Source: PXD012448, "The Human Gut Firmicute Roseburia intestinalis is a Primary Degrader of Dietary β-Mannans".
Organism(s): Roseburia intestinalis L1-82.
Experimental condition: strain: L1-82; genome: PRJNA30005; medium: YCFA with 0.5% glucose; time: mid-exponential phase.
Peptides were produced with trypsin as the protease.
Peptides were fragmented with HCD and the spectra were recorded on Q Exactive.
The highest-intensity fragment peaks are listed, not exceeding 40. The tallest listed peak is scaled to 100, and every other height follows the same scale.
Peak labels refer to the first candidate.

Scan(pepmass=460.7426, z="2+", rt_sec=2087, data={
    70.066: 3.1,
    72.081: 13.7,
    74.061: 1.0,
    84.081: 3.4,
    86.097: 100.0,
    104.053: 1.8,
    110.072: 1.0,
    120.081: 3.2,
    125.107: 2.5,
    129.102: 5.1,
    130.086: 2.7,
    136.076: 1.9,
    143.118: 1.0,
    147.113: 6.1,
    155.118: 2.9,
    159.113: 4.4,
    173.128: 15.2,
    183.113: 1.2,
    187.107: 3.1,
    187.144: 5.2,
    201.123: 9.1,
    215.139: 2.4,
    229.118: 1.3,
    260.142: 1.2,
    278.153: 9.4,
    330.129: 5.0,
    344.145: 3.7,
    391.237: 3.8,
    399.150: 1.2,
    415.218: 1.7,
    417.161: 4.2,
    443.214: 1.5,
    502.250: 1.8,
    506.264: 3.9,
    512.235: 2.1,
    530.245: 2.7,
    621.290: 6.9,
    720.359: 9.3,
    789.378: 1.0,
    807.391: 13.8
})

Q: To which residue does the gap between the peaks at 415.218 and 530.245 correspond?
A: Gap of 115.027 observed, consistent with residue mass 115.027 for aspartate (D).

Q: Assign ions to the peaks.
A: 147.113 y(1) +K, 278.153 y(2) +M, 391.237 y(3) +L, 506.264 y(4) +D, 621.290 y(5) +D, 720.359 y(6) +V, 807.391 y(7) +S, 201.123 b(2) +LS, 415.218 b(4) +VD, 530.245 b(5) +D, 129.102 y(1)-H2O, 130.086 y(1)-NH3, 260.142 y(2)-H2O, 789.378 y(7)-H2O, 183.113 b(2)-H2O, 512.235 b(5)-H2O, 173.128 a(2), 502.250 a(5), 159.113 int SV-CO, 187.107 int SV, 229.118 int DL, 330.129 int VDD, 344.145 int DDL, 417.161 int SVDD, 443.214 int VDDL, 72.081 Imm-V, 84.081 Imm-K-NH3, 86.097 Imm-L/I, 104.053 Imm-M

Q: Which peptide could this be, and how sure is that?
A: LSVDDLMK
Match probability: 0.99

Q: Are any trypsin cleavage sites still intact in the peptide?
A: None were missed.

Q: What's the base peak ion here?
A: m/z 86.097 is identified as Imm-L/I, representing the immonium ion of leucine or isoleucine.

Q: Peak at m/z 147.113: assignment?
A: The annotation at m/z 147.113 is y(1), which stands for the last residue (K), charge 1+.